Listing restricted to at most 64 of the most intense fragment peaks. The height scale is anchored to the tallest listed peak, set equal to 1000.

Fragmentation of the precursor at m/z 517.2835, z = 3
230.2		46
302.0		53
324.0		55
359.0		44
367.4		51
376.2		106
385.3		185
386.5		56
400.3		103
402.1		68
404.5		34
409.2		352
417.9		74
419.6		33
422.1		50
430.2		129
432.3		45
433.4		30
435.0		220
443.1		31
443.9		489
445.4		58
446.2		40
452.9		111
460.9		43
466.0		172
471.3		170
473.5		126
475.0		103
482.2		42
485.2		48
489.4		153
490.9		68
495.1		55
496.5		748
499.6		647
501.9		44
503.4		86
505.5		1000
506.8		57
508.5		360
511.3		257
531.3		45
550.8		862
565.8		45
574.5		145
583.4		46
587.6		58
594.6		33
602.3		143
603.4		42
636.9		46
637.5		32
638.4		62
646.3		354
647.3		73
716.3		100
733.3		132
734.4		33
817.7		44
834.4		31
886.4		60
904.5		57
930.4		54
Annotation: 385.3 = y3 +PLR, 646.3 = y5 +FN, 733.3 = y6 +S, 834.4 = y7 +T, 475.0 = y8++ +N, 471.3 = b2 +[TMT6plex]-QI, 602.3 = b3 +M, 716.3 = b4 +N, 409.2 = b5++ +T, 904.5 = b6 +S, 452.9 = b6++, 583.4 = b8++ +FN, 930.4 = y8-H2O, 400.3 = b5-H2O++, 443.9 = b6-H2O++, 574.5 = b8-H2O++, 511.3 = parent-H2O+++, 386.5 = y3 isotope, 603.4 = b3 isotope, 647.3 = y5 isotope, 734.4 = y6 isotope
First choice: [TMT6plex]-QIMNTSFNPLR
Probability: 99%
Modifications: a TMT 6/10/11-plex tag on the N-terminus | Theoretical neutral mass: 1548.8285 Da | Share of listed intensity explained: 33% | Protein's organism: Mus musculus | Measured neutral mass: 1548.829 Da

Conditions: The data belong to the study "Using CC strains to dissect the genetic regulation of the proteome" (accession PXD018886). The biological source of the sample is Mus musculus. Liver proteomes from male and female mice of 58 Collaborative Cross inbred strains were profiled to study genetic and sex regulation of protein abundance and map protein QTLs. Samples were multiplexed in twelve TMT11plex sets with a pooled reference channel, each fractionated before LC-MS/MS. Recorded for this sample: material: liver; strain: Collaborative Cross inbred strains (mixed); mixed: 10 Collaborative Cross mice of both sexes plus pooled reference channel. Cleavage enzyme: trypsin. Mass spectrometer Orbitrap Fusion Lumos, fragmentation CID. Expect fragment mass errors of up to 0.5 m/z.